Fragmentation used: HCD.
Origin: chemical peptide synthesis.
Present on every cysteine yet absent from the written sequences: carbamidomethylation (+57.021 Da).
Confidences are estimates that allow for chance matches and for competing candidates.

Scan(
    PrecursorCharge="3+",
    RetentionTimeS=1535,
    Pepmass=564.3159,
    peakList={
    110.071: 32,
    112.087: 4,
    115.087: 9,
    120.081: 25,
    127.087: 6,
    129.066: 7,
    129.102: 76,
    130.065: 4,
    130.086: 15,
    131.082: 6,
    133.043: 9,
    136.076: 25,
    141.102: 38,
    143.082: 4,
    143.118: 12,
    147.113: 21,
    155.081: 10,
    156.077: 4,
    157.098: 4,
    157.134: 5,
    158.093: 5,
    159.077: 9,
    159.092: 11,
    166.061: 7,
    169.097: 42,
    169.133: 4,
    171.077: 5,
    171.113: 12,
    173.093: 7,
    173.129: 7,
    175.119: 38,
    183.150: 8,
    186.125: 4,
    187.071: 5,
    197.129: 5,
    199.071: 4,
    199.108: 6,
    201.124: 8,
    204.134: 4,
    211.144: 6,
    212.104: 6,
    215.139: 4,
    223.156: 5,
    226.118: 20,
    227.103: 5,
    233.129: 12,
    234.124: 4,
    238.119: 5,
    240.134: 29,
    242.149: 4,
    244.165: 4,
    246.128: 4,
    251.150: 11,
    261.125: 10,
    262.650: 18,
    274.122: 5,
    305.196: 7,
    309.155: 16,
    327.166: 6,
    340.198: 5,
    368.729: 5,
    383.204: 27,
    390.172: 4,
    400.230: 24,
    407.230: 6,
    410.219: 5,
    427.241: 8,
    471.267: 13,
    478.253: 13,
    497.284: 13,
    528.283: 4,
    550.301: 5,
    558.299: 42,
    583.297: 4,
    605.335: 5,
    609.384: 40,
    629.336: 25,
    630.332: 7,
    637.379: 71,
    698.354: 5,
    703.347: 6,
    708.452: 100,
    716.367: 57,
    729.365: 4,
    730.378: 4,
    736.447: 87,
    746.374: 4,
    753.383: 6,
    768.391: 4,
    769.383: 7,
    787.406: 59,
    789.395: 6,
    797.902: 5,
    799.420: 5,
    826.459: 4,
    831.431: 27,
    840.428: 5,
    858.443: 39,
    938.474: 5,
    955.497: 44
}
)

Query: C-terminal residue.
Arginine, symbol R.

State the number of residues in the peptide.
A total of 18 residues.

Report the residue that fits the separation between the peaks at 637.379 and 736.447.
Measured gap 99.068 versus residue mass 99.068: a match to valine (V).

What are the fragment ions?
y(1) = 175.119, y(3) = 400.230, y(4) = 471.267, y(5) = 558.299, y(6) = 629.336, y(7) = 716.367, y(8) = 787.406, y(9) = 858.443, y(10) = 955.497, y(10) 2+ = 478.253, b(2) = 129.066, b(5) = 427.241, b(6) 2+ = 262.650, b(7) = 637.379, b(8) = 736.447, b(8) 2+ = 368.729, y(1)-NH3 = 158.093, y(3)-NH3 = 383.204, y(7)-H2O = 698.354, y(9)-H2O = 840.428, y(10)-NH3 = 938.474, b(5)-NH3 = 410.219, a(7) = 609.384, a(8) = 708.452, AA-CO internal = 115.087, AS-CO internal = 131.082, AP-CO internal = 141.102, AA internal = 143.082, AS internal = 159.077, AP internal = 169.097, VP-CO internal = 169.133, PL-CO internal = 183.150, VP internal = 197.129, PL internal = 211.144, PQ internal = 226.118, AAP internal = 240.134, PAAS internal = 327.166, Imm-R-NH3 = 112.087

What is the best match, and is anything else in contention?
#1 GARAAPLVPAASASAPQR (prob. 99%)

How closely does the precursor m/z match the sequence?
The mass error is -0.9 ppm, as the calculated m/z is 564.3164.

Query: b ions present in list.
b2, b5, b6, b7 and b8.

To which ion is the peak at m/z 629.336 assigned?
Peak m/z 629.336 -> y(6): the last 6 residues (ASAPQR), charge 1+.

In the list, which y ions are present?
y1, y3, y4, y5, y6, y7, y8, y9 and y10.